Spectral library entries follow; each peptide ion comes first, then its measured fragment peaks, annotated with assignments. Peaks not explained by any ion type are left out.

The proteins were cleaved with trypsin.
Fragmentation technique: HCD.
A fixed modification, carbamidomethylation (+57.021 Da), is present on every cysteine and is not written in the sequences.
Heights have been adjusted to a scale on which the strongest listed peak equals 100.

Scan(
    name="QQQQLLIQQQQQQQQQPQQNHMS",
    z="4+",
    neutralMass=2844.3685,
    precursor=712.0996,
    mz=np.array([226.118,239.114,240.098,242.149,252.109,257.124,354.177,367.172,368.155,370.208,374.149,385.182,421.184,468.219,488.193,495.230,496.213,498.265,513.241,605.278,608.313,609.299,616.249,626.324,721.399,722.386,736.316,739.409,741.334,805.357,824.337,834.482,835.470,841.360,852.493,869.389,924.904,933.418,952.396,969.418,980.553,997.447,1080.448,1097.476]),
    y=np.array([6.1,25.3,51.2,12.1,5.2,58.3,5.3,13.4,40.6,23.2,10.4,32.3,30.6,6.0,6.3,19.3,27.8,5.4,31.7,10.0,11.1,19.6,9.5,36.6,10.8,12.9,9.3,46.7,5.9,7.0,8.5,6.4,7.3,100.0,22.8,7.4,5.2,10.4,12.1,7.0,7.9,9.0,6.1,7.2]),
    assignment=["internal QP","b2-H2O+","b2-NH3+","internal QL","internal NH","b2+","internal QQP","b3-H2O+","b3-NH3+","internal QQL","y3+","b3+","y7++","internal PQQN","y4+","b4-H2O+","b4-NH3+","internal QQQL","b4+","internal PQQNH","b5-H2O+","b5-NH3+","y5+","b5+","b6-H2O+","b6-NH3+","internal PQQNHM","b6+","y12++","y13++","y7-NH3+","b7-H2O+","b7-NH3+","y7+","b7+","y14++","y15-NH3++","y15++","y8-NH3+","y8+","b8+","y16++","y9-NH3+","y9+"]
)
Confidence: confident, 99%